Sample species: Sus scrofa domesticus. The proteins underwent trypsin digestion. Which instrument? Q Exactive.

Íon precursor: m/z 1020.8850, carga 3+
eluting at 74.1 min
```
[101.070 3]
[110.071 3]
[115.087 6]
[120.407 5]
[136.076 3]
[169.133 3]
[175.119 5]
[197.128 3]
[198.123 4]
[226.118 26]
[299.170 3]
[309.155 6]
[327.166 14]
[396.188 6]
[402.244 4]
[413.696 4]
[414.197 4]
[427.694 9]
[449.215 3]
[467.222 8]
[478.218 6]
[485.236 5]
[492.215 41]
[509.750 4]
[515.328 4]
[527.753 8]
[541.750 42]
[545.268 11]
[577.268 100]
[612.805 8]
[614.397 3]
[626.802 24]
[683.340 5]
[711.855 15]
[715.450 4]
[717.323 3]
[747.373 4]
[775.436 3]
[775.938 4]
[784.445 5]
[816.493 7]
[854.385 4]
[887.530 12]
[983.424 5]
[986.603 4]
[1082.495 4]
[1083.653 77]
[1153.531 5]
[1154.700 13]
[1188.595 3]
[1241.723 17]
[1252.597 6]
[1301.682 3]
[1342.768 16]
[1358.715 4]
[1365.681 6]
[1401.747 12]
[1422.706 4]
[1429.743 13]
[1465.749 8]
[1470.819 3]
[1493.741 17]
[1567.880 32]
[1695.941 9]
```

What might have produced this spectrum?
[+42.0106]-M[+15.9949]LREEHEVAVLGAPQTSAPVATTVINIR [good, 90%]

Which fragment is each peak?
b9²⁺ at 577.268, y10 at 1083.653, b8²⁺ at 541.750, b7²⁺ at 492.215, y15 at 1567.880, internal-PQ at 226.118, b10²⁺ at 626.802, y12 at 1241.723, b13 at 1493.741, y13 at 1342.768, b12²⁺ at 711.855, internal-PQT at 327.166, b13-CH4SO at 1429.743, y8 at 887.530, b6²⁺ at 427.694, y17 at 1695.941, a13 at 1465.749, y7 at 816.493, b10 at 1252.597, internal-PQT-H2O at 309.155, b11 at 1365.681, b11²⁺ at 683.340, b9 at 1153.531, b7 at 983.424, y15²⁺ at 784.445, internal-PQTSA at 485.236, y1 at 175.119, b6 at 854.385, y6 at 715.450, b12 at 1422.706, b8 at 1082.495, internal-PQTS at 414.197, b13²⁺ at 747.373, internal-PQ-CO at 198.123, y15-H2O²⁺ iso1 at 775.938, y3 at 402.244, y9 at 986.603, y4 at 515.328, internal-PV-CO at 169.133, b10-CH4SO at 1188.595, b5 at 717.323, immonium H at 110.071, b11-CH4SO at 1301.682, y5 at 614.397, y15-H2O²⁺ at 775.436, y14 at 1470.819, internal-PV at 197.128, immonium Q at 101.070

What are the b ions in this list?
b5, b6, b7, b8, b9, b10, b11, b12 and b13.

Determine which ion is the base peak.
That's b9²⁺ at m/z 577.268, in other words the first 9 residues (MLREEHEVA), charge 2+.

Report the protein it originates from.
Uncharacterized protein (A0A8D1PCL8), residues 21 to 48; it is shared, with other genes numbering 4.